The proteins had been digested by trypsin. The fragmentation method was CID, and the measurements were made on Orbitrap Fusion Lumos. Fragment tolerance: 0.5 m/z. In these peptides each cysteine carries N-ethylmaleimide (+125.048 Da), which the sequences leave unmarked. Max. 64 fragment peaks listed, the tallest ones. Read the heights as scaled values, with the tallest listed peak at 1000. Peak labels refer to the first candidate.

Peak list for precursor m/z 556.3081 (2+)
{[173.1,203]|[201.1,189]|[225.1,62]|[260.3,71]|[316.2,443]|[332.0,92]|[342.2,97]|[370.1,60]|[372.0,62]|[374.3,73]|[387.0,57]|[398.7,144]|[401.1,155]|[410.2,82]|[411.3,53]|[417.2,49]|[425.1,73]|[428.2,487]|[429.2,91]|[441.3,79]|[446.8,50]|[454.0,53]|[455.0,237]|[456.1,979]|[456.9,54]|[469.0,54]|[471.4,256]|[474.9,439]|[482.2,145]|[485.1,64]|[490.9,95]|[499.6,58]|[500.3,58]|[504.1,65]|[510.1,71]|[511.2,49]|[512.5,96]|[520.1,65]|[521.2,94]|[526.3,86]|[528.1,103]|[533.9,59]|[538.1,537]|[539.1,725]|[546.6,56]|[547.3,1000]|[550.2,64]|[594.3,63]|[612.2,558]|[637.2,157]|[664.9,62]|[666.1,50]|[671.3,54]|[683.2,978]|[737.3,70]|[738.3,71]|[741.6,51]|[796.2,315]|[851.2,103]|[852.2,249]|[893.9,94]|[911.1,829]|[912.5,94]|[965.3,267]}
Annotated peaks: y3+ = 374.3, y4+ = 474.9, y5+ = 612.2, y6+ = 683.2, y6++ = 342.2, y7+ = 796.2, y7++ = 398.7, y8+ = 911.1, y8++ = 456.1, b2+ = 201.1, b3+ = 316.2, b5+ = 500.3, b6+ = 637.2, b7+ = 738.3, b8+ = 852.2, b9+ = 965.3, y5-H2O+ = 594.3, b5-H2O+ = 482.2, a2+ = 173.1, a4+ = 401.1, precursor-H2O++ = 547.3
Assignment: SIDIAHTNLK (99%)
Formula: C48H82N14O16
Theoretical neutral mass: 1110.6033 Da
Mass error: -1.5 ppm
Explained intensity: 60%
Bond coverage: 8 of 9
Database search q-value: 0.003
Protein match: Neutral ceramidase (Asah2, Q9JHE3)
Location: 206-215
Precursor neutral mass: 1110.602 Da
Order not shown by the fragments: S1-I2